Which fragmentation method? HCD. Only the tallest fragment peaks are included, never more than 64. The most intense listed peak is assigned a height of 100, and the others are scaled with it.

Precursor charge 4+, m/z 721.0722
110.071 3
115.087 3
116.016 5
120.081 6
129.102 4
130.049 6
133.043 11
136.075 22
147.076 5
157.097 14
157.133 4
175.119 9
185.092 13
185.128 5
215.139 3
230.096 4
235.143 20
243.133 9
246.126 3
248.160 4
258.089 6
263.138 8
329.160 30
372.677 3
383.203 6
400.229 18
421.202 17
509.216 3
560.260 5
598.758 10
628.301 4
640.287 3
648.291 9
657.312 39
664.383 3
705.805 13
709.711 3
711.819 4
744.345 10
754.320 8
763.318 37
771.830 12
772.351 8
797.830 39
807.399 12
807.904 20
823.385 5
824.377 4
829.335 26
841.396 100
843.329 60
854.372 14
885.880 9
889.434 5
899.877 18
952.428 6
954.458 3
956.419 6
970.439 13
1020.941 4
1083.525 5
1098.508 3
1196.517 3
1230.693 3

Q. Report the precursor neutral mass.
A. Taking the proton mass 1.00728 off the m/z and then multiplying by 4 gives 2880.260 Da.

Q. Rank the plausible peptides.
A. LAADQHRC[+57.0215]EDVDDC[+57.0215]ILEPSPC[+57.0215]PQR
Match confidence: very high

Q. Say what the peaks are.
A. 175.119 is y1; 400.229 is y3; 560.260 is y4; 657.312 is y5; 329.160 is y5++; 744.345 is y6; 372.677 is y6++; 841.396 is y7; 421.202 is y7++; 970.439 is y8; 1083.525 is y9; 185.128 is b2; 1196.517 is b10; 598.758 is b10++; 648.291 is b11++; 705.805 is b12++; 763.318 is b13++; 509.216 is b13+++; 843.329 is b14++; 899.877 is b15++; 956.419 is b16++; 1020.941 is b17++; 383.203 is y3-NH3; 640.287 is y5-NH3; 823.385 is y7-H2O; 824.377 is y7-NH3; 754.320 is b13-H2O++; 157.133 is a2; 157.097 is PS-CO internal; 185.092 is PS internal; 215.139 is LE-CO internal; 230.096 is PC[+57.0215]-CO internal; 243.133 is LE internal; 258.089 is PC[+57.0215] internal; 110.071 is H immonium; 133.043 is C(cam) immonium

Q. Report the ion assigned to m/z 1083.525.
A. The peak at m/z 1083.525 belongs to y9, i.e. the last 9 residues (LEPSPCPQR), charge 1+.

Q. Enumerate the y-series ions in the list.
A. y1, y3, y4, y5, y6, y7, y8 and y9.

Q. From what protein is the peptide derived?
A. Thrombomodulin (THBD, P07204), residues 316 to 339.